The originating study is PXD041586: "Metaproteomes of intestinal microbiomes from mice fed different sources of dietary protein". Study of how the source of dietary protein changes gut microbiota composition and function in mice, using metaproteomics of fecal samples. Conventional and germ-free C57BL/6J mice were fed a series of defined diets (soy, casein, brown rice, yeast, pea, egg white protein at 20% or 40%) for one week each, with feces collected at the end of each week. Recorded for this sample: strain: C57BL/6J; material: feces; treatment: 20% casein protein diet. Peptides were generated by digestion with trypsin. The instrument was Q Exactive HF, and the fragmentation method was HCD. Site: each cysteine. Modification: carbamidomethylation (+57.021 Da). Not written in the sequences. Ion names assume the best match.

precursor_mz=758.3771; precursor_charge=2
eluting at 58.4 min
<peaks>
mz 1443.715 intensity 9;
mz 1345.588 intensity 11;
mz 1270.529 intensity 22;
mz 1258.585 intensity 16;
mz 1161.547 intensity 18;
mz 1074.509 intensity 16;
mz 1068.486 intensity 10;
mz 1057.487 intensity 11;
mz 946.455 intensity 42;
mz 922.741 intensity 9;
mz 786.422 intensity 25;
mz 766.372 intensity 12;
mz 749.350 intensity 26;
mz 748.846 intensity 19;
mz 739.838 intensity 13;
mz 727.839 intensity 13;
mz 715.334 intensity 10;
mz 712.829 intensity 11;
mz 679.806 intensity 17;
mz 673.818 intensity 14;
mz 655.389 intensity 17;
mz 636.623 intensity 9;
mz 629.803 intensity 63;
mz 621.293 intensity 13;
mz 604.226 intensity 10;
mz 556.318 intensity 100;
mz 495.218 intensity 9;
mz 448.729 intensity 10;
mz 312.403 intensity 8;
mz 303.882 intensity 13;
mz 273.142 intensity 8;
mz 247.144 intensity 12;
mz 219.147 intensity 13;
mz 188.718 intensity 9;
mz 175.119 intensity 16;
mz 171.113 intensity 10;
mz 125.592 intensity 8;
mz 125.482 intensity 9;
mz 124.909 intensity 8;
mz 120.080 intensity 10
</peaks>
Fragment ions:
- b2+, 171.113
- y1+, 175.119
- y5+, 556.318
- y11-NH3++, 621.293
- y11++, 629.803
- y6+, 655.389
- y7+, 786.422
- y8+, 946.455
- b10+, 1057.487
- y9+, 1074.509
- y10+, 1161.547
- y11+, 1258.585
Likeliest peptide: GLSPSQCMVPANVR
Posterior probability: 99%
Modifications: only the fixed ones | Chemical formula: C62H106N20O20S2 | Mass error: +4.1 ppm | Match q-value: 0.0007 | Cleavage: one end was not made by the enzyme | Order taken from the database: G1-L2, A11-V13